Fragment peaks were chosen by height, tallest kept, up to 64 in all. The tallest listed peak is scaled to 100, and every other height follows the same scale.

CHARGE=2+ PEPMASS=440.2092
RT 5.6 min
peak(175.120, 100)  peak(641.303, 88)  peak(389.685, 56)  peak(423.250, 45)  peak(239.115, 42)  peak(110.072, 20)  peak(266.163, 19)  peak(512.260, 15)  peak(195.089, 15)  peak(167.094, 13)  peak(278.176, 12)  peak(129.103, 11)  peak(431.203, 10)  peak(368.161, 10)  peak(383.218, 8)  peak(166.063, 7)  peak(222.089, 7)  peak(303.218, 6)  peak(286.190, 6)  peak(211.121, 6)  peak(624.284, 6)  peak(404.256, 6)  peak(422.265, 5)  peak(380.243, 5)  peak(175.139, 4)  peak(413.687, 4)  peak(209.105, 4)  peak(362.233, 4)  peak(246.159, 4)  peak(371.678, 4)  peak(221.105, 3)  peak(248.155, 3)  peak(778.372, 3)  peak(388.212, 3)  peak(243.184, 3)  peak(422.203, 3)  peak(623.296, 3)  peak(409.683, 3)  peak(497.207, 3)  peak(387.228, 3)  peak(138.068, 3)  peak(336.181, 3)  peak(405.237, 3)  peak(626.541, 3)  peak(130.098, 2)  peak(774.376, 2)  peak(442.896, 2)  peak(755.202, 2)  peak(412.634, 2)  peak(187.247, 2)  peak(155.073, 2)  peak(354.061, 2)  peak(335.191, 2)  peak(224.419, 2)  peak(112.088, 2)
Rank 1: THEEHAR [confident]
Mods: none
Chemical formula: C35H54N14O13
Mass error: +5.0 ppm
Explained intensity: 63%
Bonds covered: 6 of 6
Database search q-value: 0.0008
Observed mass: 878.404 Da
Termini: one end was not made by the enzyme
Stretches of unproven order: none
Fragment ions:
110.072: H immonium
112.088: R-NH3 immonium
175.120: y1
209.105: int(HA)
211.121: a2
221.105: b2-H2O
239.115: b2
246.159: y2
368.161: b3
383.218: y3
389.685: y6++
431.203: p-H2O++
497.207: b4
512.260: y4
623.296: y5-H2O
624.284: y5-NH3
641.303: y5
778.372: y6

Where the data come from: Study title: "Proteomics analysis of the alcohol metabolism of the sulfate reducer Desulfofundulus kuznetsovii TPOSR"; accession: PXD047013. Sampled organism(s): Desulfofundulus sp. TPOSR. The sample: strain: TPOSR (DSM 110707); genome: GCF_011393055.1; material: cells; treatment: methanol (20 mM) as electron donor; time: mid-exponential phase. Digested with trypsin. Fragment spectra were generated by HCD and measured on Orbitrap Exploris 480.